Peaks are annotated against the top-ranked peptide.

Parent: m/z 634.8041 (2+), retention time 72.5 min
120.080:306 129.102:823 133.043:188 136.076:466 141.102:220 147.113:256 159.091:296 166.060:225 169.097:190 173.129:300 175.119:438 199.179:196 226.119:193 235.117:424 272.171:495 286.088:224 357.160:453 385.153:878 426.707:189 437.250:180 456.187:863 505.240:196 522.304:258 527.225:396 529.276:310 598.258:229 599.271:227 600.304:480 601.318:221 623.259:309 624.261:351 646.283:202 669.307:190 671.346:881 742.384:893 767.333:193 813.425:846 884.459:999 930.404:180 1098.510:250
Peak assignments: 175.119: y1 +R, 272.171: y2 +P, 529.276: y5 +AGE, 600.304: y6 +A, 671.346: y7 +A, 742.384: y8 +A, 813.425: y9 +A, 884.459: y10 +A, 286.088: b3 +C[Pyro-carbamidomethyl]AA, 385.153: b4 +V, 456.187: b5 +A, 527.225: b6 +A, 598.258: b7 +A, 669.307: b8 +A, 357.160: a4
Candidate: C[Pyro-carbamidomethyl]AAVAAAAAAGEPR, more likely than not

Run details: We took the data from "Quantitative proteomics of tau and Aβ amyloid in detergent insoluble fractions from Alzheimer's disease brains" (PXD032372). The sample derives from Homo sapiens. The digesting enzyme was trypsin. For these measurements the instrument was Orbitrap Eclipse and fragmentation was done by HCD.